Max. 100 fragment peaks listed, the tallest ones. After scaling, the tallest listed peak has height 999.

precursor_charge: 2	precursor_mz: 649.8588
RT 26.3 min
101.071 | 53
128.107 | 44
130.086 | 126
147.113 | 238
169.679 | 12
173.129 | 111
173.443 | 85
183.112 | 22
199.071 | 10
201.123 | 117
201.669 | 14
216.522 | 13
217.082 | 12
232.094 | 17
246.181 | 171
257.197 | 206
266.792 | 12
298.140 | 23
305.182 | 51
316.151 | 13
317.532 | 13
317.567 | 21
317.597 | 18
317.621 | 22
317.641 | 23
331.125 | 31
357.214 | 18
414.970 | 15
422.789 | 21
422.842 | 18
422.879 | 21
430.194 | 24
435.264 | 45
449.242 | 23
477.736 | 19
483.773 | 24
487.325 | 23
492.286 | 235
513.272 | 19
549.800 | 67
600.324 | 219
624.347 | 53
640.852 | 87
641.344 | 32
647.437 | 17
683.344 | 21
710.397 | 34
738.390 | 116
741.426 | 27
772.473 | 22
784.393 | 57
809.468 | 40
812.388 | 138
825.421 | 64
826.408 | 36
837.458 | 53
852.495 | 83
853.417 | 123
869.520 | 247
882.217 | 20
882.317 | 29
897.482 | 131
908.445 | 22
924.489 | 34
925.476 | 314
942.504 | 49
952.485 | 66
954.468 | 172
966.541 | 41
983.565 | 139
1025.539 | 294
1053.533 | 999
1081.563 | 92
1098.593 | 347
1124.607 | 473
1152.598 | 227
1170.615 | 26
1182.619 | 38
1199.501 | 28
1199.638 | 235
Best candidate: VTDNPRELQVK
Est. probability: 0.99
PTMs: none; Bonds covered: 10 of 10; Protein: Modulator of apoptosis 1 (MOAP1, Q96BY2); Protein positions: 243-253; Organism: Homo sapiens; Observed mass: 1297.703 Da; Residues the ladder does not order: none
Interpreted peaks: {"101.071": "immonium Q", "130.086": "y_1-NH3", "147.113": "y_1", "173.129": "a_2", "183.112": "b_2-H2O", "199.071": "int(TD-H2O)", "201.123": "b_2", "217.082": "int(TD)", "246.181": "y_2", "298.140": "b_3-H2O", "316.151": "b_3", "331.125": "int(TDN)", "357.214": "y_3-NH3", "430.194": "b_4", "435.264": "y_7²⁺", "483.773": "y_8-NH3²⁺", "487.325": "y_4", "492.286": "y_8²⁺", "549.800": "y_9²⁺", "600.324": "y_10²⁺", "624.347": "int(PRELQ)", "640.852": "p-H2O²⁺", "641.344": "p-NH3²⁺", "683.344": "b_6", "772.473": "y_6", "784.393": "a_7", "812.388": "b_7", "852.495": "y_7-NH3", "869.520": "y_7", "897.482": "a_8", "908.445": "b_8-NH3", "925.476": "b_8", "966.541": "y_8-NH3", "983.565": "y_8", "1025.539": "a_9", "1053.533": "b_9", "1081.563": "y_9-NH3", "1098.593": "y_9", "1124.607": "a_10", "1152.598": "b_10", "1182.619": "y_10-NH3", "1199.638": "y_10"}

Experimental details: Sample species: Homo sapiens. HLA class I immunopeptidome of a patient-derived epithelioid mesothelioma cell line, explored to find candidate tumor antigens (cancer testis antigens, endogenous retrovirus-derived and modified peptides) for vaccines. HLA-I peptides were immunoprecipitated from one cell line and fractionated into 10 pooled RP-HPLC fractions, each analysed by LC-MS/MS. These are peptides measured without any protease digest. Run on Orbitrap Fusion.